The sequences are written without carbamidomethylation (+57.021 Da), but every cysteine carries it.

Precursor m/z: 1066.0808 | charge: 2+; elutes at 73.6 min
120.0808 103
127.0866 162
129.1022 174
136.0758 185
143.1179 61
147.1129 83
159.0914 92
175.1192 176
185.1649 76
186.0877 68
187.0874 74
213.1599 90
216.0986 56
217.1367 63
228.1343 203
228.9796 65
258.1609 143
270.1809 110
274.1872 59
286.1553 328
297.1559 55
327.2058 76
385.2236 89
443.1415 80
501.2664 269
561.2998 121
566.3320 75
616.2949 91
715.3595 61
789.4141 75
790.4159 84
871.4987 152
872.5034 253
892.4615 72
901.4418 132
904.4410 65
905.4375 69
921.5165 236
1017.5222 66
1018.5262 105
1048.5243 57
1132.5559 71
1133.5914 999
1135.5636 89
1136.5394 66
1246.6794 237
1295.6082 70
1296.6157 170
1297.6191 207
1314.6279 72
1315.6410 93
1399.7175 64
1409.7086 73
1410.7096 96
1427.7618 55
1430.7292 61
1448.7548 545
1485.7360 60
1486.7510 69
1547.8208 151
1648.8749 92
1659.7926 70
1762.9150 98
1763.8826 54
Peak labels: Y immonium 136.0758, W immonium 159.0914, y1 175.1192, a2 185.1649, b2 213.1599, internal NT 216.0986, internal VQ 228.1343, b3 270.1809, b6-H2O 566.3320, y8 921.5165, y9-H2O 1018.5262, y10 1133.5914, y11 1246.6794, y12 1448.7548, y13 1547.8208, y14 1648.8749, y15 1762.9150
Best candidate: VLGVNTVW[+15.9949]LPDGSVQYVIR [0.90]
PTMs: oxidation on W8; Formula: C98H155N25O28; Theoretical neutral mass: 2130.1473 Da; Precursor mass error: -0.1 ppm; Share of listed intensity explained: 43%; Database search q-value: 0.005; Precursor neutral mass: 2130.147 Da

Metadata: Sample details: organism: Metallosphaera javensis; material: whole cells; treatment: none (host monoculture). Digest: trypsin. Instrument: Orbitrap Exploris 480 (fragmentation by HCD).